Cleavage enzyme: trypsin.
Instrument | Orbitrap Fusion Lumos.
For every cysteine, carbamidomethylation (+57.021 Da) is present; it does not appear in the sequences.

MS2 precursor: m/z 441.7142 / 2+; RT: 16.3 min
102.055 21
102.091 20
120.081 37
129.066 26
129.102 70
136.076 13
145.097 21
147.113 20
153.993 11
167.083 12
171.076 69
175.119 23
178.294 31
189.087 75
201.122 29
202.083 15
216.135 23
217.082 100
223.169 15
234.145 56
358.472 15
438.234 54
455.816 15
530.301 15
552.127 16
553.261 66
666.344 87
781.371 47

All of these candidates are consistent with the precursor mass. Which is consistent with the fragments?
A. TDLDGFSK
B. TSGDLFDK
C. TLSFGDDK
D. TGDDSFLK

Selected: A, TDLDGFSK. Per candidate, the matched b and y ions number 7 for A, 3 for B, 2 for C and 2 for D.

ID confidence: very strong, 99%
Ions assigned: 120.081: Imm-F, 129.102: y1-H2O, 147.113: y1, 189.087: a2, 216.135: y2-H2O, 217.082: b2, 234.145: y2, 438.234: y4, 553.261: y5, 666.344: y6, 781.371: y7